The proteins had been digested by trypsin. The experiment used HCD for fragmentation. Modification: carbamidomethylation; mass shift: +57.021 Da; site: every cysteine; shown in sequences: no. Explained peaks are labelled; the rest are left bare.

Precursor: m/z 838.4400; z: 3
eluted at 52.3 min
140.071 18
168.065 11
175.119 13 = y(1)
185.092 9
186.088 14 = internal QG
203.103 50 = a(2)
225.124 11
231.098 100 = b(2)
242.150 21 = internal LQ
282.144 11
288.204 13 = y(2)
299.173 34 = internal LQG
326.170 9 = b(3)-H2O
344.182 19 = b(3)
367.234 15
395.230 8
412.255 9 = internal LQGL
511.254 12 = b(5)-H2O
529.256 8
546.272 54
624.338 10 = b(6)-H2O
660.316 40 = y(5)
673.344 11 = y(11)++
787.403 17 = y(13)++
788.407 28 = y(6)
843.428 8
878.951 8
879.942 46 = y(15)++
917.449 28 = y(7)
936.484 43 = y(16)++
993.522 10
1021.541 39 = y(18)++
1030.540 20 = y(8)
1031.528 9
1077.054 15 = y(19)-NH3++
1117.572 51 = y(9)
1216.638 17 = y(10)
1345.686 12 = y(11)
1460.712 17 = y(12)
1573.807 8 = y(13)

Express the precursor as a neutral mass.
By the relation M = (m/z − 1.00728) × 3, M is 2512.298 Da.

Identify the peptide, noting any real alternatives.
TELQGLIGQLDEVSLEKN(+0.98)PCIR (confidence 99%)